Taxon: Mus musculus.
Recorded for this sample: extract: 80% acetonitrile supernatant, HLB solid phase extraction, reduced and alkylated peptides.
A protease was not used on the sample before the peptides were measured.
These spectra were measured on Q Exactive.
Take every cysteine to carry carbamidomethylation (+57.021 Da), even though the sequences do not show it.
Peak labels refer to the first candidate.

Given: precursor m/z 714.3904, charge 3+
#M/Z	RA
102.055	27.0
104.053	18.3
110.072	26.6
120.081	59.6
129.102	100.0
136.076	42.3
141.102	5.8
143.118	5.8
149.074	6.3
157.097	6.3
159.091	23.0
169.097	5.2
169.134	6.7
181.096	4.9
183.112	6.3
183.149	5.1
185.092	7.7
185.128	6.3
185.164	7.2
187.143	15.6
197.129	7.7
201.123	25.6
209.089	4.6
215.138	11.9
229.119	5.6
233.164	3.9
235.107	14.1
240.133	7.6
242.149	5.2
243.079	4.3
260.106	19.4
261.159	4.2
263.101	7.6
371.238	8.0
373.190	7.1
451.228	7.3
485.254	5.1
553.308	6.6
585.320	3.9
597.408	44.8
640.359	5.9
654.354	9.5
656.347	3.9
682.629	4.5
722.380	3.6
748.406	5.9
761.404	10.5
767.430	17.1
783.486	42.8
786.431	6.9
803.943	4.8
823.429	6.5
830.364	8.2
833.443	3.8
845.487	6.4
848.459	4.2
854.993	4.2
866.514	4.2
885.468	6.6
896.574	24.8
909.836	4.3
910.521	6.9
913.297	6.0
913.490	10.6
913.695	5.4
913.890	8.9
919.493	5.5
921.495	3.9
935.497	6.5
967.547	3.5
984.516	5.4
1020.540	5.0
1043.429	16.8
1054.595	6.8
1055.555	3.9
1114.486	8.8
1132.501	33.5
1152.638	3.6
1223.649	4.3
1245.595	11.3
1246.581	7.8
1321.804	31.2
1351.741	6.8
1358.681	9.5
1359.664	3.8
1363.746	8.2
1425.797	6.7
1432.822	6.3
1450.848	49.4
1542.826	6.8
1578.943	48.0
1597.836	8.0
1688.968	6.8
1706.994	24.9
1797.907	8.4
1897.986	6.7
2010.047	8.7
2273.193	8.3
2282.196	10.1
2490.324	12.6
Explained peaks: 102.055 -> a1 | 159.091 -> immonium W | 215.138 -> a2 | 597.408 -> y5 | 783.486 -> y6 | 896.574 -> y7 | 1114.486 -> b11-H2O | 1132.501 -> b11 | 1245.595 -> b12 | 1358.681 -> b13 | 1797.907 -> b16 | 2010.047 -> b18
Likeliest peptide: (ac)-SLCERAASGSALLWPRVLL
Match confidence: probable
Alternatives: none close
Modified residues: acetylation on the N-terminus
Chemical formula: C95H157N27O27S
Monoisotopic mass: 2140.1463 Da
Error: +1.4 ppm
Intensity explained: 21%
Protein match: Isoamyl acetate-hydrolyzing esterase 1 homolog (Iah1, Q9DB29)
Position in protein: 2-20
Precursor neutral mass: 2140.149 Da